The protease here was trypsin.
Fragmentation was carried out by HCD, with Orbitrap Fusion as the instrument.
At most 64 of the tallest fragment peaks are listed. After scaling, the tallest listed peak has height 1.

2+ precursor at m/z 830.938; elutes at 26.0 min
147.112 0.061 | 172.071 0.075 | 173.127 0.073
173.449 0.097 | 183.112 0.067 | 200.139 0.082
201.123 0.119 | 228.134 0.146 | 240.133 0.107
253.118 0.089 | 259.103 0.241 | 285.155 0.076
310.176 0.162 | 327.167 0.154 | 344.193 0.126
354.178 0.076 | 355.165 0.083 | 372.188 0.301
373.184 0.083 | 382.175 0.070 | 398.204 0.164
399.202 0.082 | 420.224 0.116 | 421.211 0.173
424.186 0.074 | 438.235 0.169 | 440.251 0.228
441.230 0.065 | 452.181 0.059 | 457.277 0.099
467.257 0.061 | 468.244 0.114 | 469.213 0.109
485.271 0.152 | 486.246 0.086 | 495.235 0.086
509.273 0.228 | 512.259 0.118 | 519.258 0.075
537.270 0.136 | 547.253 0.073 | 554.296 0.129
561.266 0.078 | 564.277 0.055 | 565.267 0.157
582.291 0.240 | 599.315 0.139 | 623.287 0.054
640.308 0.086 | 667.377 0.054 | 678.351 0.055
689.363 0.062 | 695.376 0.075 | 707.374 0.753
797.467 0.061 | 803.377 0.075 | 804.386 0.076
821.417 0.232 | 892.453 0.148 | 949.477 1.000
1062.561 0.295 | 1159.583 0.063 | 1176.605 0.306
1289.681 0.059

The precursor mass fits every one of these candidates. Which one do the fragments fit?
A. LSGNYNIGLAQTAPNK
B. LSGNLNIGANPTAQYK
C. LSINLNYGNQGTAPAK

Choose B, LSGNLNIGANPTAQYK. b and y ions with a match: 4 for A, 15 for B and 2 for C.

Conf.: very high, 99%
Interpreted peaks: y1+ 147.11, y2+ 310.18, y3+ 438.24, y4+ 509.27, y6+ 707.37, y7+ 821.42, y8+ 892.45, y9+ 949.48, y10+ 1062.56, y11+ 1176.61, y12+ 1289.68, b2+ 201.12, b4+ 372.19, b5+ 485.27, b6+ 599.32, y3-H2O+ 420.22, y3-NH3+ 421.21, y6-H2O+ 689.36, y7-NH3+ 804.39, y11-NH3+ 1159.58, b2-H2O+ 183.11, b3-H2O+ 240.13, b4-H2O+ 354.18, b4-NH3+ 355.17, b5-H2O+ 467.26, b5-NH3+ 468.24, b6-NH3+ 582.29, b7-NH3+ 695.38, a2+ 173.13, a4+ 344.19, a5+ 457.28, GN internal 172.07, NL-CO internal 200.14, NL internal 228.13, SGN internal 259.10, GNL internal 285.16, PTAQ internal 398.20, GNLN internal 399.20, PTAQY internal 561.27